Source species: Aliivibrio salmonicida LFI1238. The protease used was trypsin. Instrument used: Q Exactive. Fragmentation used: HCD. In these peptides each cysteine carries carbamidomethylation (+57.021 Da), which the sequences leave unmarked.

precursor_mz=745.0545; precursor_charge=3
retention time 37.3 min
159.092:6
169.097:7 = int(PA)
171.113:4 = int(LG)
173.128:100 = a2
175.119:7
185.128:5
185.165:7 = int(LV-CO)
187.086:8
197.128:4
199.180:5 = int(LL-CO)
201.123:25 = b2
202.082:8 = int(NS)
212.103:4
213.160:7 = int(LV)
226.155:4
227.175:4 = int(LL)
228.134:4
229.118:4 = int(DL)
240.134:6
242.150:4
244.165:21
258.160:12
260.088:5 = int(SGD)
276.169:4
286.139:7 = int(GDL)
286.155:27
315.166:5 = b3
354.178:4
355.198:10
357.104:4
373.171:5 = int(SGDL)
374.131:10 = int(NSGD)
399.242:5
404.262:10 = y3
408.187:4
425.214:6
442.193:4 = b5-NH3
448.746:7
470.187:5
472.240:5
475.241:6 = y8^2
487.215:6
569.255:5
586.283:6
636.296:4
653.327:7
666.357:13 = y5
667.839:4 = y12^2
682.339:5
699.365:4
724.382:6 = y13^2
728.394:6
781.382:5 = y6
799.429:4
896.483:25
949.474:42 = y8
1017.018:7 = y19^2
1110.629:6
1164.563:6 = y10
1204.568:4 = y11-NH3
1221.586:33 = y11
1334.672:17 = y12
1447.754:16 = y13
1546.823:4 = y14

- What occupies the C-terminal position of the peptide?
  Lysine, i.e. K.

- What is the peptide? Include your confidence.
  TVNSGDLVLLGSQPADFDRTK
Probability: 0.99

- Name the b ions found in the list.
  b2 and b3.

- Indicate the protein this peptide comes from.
  Autoinducer 2-binding periplasmic protein LuxP (rbsB, B6EKG9), residues 171 to 191.

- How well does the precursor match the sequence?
  The computed m/z is 745.0535; the error is therefore +1.4 ppm.